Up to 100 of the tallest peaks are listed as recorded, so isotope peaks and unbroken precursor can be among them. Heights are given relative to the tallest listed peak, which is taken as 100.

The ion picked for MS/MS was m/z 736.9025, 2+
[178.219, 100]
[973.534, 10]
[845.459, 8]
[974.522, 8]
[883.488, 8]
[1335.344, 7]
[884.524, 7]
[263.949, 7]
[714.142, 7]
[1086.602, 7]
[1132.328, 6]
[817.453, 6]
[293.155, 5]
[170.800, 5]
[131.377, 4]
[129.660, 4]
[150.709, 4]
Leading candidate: WSLLQQQK[GG]TAR
Confidence: 90%
Mods: a diglycine remnant of ubiquitin on K8
Elemental formula: C64H105N21O19
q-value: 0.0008
Protein: Keratin, type II cytoskeletal 8 (KRT8, P05787)
Protein positions: 123-133
Order not shown by the fragments: W1-L3, Q6-R11
Peak assignments: y6 = 845.459 | y7 = 973.534 | y8 = 1086.602

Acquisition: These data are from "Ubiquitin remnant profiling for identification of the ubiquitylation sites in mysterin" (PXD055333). Taxonomy: Homo sapiens. Sample details: strain: HEK293T; material: cells; genotype: mysterin ATPase mutant (K2426A/K2775A) overexpression; extract: K-ε-GG ubiquitin remnant peptide enrichment. The digesting enzyme was trypsin. Fragmentation: HCD; instrument: Orbitrap Fusion Lumos.